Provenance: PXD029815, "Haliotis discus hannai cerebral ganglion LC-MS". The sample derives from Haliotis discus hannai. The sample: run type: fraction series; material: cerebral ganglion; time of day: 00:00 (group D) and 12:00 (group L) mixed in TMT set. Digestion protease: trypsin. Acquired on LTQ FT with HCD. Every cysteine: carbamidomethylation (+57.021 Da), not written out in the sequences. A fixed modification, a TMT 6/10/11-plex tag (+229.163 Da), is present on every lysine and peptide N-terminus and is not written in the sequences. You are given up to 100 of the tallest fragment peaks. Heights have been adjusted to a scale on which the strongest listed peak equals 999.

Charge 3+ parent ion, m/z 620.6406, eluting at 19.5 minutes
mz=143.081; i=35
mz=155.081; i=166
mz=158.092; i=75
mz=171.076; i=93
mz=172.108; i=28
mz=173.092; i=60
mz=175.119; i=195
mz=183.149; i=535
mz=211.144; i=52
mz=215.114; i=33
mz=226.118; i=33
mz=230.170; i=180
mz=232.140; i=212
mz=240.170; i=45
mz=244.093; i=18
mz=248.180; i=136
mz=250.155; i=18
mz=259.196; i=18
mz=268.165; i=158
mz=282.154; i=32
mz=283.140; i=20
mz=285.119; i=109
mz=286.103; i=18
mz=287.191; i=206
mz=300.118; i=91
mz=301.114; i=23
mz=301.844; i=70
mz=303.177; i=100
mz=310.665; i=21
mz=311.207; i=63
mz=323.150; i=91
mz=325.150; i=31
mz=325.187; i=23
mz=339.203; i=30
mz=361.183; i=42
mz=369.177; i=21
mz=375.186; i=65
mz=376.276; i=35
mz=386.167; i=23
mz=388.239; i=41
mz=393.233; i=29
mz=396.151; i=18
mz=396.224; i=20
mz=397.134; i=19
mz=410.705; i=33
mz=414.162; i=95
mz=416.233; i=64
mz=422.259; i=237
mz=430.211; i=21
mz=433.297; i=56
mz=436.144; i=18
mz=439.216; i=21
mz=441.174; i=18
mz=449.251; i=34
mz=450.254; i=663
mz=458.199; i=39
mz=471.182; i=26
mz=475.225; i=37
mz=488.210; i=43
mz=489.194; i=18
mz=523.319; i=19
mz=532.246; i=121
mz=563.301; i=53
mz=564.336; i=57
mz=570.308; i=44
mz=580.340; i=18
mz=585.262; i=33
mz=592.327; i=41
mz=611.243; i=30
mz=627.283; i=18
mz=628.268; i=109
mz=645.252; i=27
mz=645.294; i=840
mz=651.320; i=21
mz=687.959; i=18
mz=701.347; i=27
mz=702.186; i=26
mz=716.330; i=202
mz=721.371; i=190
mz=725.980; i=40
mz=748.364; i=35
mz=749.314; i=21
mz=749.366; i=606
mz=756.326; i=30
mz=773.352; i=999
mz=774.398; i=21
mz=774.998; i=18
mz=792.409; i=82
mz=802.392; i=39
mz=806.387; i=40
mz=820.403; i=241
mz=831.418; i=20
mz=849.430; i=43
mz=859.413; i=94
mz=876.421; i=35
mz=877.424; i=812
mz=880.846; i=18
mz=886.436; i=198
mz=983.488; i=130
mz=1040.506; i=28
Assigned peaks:
ion	m/z
y1	175.119
y2	232.140
y3	361.183
y4	475.225
y5	532.246
y6	645.294
y6++	323.150
y7	716.330
y8	773.352
y9	886.436
y10	983.488
y11	1040.506
b1	287.191
b2	450.254
b3	563.301
b5	749.366
b6	820.403
b7	877.424
y1-NH3	158.092
y2-NH3	215.114
y4-NH3	458.199
y6-H2O	627.283
y6-NH3	628.268
y8-NH3	756.326
b6-H2O	802.392
b7-H2O	859.413
a1	259.196
a2	422.259
a5	721.371
a6	792.409
a7	849.430
P[Oxidation]G-CO internal	143.081
GP internal	155.081
P[Oxidation]G internal	171.076
PI-CO internal	183.149
PI internal	211.144
AGP internal	226.118
NE internal	244.093
GPI internal	268.165
P[Oxidation]GN internal	285.119
P[Oxidation]GE internal	300.118
GNE internal	301.114
GPIG internal	325.187
AGPI internal	339.203
P[Oxidation]GNE internal	414.162
P[Oxidation]GNEG internal	471.182
intact tag	230.170
Rank 1: GYP[Oxidation]GEAGPIGAP[Oxidation]GNEGR
Probability: 0.90
Modifications: oxidation on P3 and oxidation on P12; Molecular formula: C76[13C]4H123N22[15N]O28; Monoisotopic mass: 1858.9012 Da; Mass error: -0.7 ppm; Share of listed intensity explained: 82%; Protein match: Type I collagen (A0A3G1ZIU1); Protein positions: 778-794; Neutral mass: 1858.900 Da; Residues the ladder does not order: G4-E5